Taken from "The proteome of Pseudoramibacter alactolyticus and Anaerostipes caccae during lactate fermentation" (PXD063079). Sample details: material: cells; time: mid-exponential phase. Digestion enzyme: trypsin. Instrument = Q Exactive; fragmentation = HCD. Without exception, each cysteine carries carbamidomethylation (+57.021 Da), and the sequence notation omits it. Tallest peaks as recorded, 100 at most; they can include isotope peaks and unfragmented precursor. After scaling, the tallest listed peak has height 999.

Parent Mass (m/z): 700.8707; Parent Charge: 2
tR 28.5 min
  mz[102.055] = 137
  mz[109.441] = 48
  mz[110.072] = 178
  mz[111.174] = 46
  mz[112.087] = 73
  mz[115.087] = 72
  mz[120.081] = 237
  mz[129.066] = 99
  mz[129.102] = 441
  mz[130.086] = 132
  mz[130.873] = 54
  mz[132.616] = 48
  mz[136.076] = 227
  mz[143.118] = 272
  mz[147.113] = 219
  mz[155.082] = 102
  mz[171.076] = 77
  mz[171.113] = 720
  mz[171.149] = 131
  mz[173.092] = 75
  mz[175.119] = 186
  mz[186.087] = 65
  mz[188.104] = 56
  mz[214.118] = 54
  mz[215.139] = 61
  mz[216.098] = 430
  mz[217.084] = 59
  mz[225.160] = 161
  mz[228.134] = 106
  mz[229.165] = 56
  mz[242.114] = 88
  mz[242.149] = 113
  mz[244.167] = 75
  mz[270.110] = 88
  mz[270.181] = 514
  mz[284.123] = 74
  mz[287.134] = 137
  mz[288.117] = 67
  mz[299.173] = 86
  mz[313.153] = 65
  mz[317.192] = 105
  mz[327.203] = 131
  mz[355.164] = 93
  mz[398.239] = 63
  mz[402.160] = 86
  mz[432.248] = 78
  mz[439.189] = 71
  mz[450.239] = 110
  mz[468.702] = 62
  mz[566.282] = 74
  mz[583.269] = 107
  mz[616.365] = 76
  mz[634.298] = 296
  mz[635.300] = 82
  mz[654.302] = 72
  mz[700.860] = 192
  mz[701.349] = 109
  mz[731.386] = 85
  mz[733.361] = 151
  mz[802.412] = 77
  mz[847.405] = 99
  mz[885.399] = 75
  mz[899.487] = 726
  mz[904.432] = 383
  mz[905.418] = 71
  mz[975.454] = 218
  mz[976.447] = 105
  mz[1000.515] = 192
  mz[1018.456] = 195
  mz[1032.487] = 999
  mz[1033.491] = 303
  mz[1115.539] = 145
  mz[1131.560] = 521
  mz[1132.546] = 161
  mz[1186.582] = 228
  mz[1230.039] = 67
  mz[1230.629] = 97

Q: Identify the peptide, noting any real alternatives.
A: {"VAVVGAGNVAMDAAR": "very high, 99%"}

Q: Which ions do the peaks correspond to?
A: 1032.49 y11+, 171.11 b2+, 1131.56 y12+, 270.18 b3+, 904.43 y9+, 1033.49 y11+ isotope, 634.30 y6+, 143.12 a2+, 975.45 y10+, 175.12 y1+, 733.36 y7+, 327.20 internal AVVG, 228.13 internal VGA, 317.19 y3+, 847.41 y8+, 1230.63 y13+, 635.30 y6+ isotope, 566.28 y12++, 112.09 immonium R-NH3, 186.09 internal GAG

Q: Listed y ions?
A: y1, y3, y6, y7, y8, y9, y10, y11, y12 and y13.